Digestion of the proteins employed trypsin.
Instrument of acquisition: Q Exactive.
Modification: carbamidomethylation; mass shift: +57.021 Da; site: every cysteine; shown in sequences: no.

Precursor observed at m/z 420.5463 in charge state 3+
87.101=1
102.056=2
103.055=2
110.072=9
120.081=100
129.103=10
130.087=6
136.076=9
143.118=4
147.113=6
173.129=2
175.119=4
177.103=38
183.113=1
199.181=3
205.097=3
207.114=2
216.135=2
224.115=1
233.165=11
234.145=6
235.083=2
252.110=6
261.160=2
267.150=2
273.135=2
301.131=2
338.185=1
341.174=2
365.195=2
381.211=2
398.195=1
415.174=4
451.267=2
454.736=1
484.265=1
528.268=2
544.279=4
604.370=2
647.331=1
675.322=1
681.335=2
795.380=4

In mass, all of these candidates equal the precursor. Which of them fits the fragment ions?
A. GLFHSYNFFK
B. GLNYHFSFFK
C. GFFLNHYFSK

Option C. Count of matched b and y ions: 1 for A, 2 for B and 11 for C.

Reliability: very strong
Peak labels:
m/z 110.072: immonium H
m/z 120.081: immonium F
m/z 129.103: y1-18
m/z 130.087: y1-17
m/z 136.076: immonium Y
m/z 147.113: y1
m/z 177.103: a2
m/z 205.097: b2
m/z 216.135: y2-18
m/z 224.115: int. NH-28
m/z 233.165: int. FL-28
m/z 234.145: y2
m/z 252.110: int. NH
m/z 261.160: int. FL
m/z 273.135: int. HY-28
m/z 301.131: int. HY
m/z 341.174: y5(2+)
m/z 365.195: int. LNH
m/z 381.211: y3
m/z 398.195: y6(2+)
m/z 415.174: int. NHY
m/z 454.736: y7(2+)
m/z 528.268: y8(2+)
m/z 544.279: y4
m/z 681.335: y5
m/z 795.380: y6